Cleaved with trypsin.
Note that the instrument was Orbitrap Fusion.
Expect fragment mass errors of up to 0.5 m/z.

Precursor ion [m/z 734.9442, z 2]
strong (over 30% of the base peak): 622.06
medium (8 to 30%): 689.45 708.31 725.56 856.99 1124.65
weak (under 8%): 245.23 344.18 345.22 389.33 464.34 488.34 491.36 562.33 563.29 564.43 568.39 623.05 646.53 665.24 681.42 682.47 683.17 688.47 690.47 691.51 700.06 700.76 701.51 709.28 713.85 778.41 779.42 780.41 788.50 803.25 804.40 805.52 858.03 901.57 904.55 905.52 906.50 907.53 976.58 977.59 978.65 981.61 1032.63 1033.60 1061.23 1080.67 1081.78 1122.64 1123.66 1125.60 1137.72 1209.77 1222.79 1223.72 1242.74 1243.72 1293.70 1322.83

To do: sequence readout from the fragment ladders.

The neutral mass calculated from the precursor m/z 734.9442 and charge 2+ is 1467.874 Da.

y series | from C-terminus | start H2O + H+ (19.018):
y? 389.33: +370.31 = a gap that this step does not resolve
y? 488.34: +99.01 = V
y? 788.50: +300.16 = a gap consistent with H + Y, or N + W
y? 901.57: +113.07 = L/I
y? 1032.63: +131.06 = M
y? 1242.74: +210.11 = a gap consistent with L/I + P
Last y -> MH+ (whole peptide): 226.14 = a gap consistent with E + P, or L/I + L/I

Series: b; read from: N-terminus; start: a proton (1.007):
b? 568.39: +567.38 = a gap that this step does not resolve
b? 681.42: +113.03 = L/I
b? 981.61: +300.19 = a gap consistent with H + Y, or N + W
b? 1080.67: +99.06 = V
b? 1209.77: +129.10 = E
b? 1322.83: +113.06 = L/I
MH+ - H2O - last b ion: 128.04 = K/Q

Putting the steps together: <226.14><210.11>ML<300.19>VEL(K/Q). This is not a full sequence. Leu and Ile weigh the same, so both are written L.

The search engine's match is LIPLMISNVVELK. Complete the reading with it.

LI accounts for the 226.14 gap (calc. 226.168).
PL accounts for the 210.11 gap (calc. 210.137).
SNV accounts for the 300.19 gap (calc. 300.143).
The whole peptide comes to 1467.873 Da, against 1467.874 measured.

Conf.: 0.99
Fragment ions: 389.33 is y3, 488.34 is y4, 788.50 is y7, 901.57 is y8, 1032.63 is y9, 1242.74 is y11, 622.06 is y11^2+, 568.39 is b5, 681.42 is b6, 981.61 is b9, 1080.67 is b10, 1209.77 is b11, 1322.83 is b12, 725.56 is prec-H2O^2+, 1033.60 is y9 M+1, 1081.78 is b10 M+1, 1243.72 is y11 M+1